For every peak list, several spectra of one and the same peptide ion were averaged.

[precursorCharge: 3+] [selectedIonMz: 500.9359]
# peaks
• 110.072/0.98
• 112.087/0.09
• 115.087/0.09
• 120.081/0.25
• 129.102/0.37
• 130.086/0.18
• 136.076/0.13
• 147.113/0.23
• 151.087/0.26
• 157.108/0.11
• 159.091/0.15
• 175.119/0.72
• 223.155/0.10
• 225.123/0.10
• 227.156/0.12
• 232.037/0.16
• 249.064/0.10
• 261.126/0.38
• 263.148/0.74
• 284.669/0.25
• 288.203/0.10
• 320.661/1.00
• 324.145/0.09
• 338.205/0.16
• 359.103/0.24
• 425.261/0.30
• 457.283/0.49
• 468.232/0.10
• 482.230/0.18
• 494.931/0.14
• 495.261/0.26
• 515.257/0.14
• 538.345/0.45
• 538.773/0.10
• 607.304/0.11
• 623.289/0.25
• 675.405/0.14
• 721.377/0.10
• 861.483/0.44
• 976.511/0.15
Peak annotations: 175.119 -> y1+, 288.203 -> y2+, 425.261 -> y3+, 538.345 -> y4+, 675.405 -> y5+, 338.205 -> y5++, 861.483 -> y6+, 976.511 -> y7+, 157.108 -> b2++, 263.148 -> b4++, 320.661 -> b5++, 482.230 -> b7++, 538.773 -> b8++, 607.304 -> b9++, 623.289 -> b5-NH3+, 494.931 -> prec-H2O+++, 495.261 -> prec-NH3+++, 324.145 -> internal WH, 110.072 -> imm(H), 112.087 -> imm(R-NH3), 159.091 -> imm(W)
Ranked matches:
* RRPDDWHLHLR, probability 0.99
Share of listed intensity explained: 64% | Backbone bonds with an ion: 8 of 10 | Protein: Dihydroorotase (pyrC, P05020) | Organism: Escherichia coli

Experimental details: The sample under study is from Escherichia coli. Peptides were fragmented with HCD.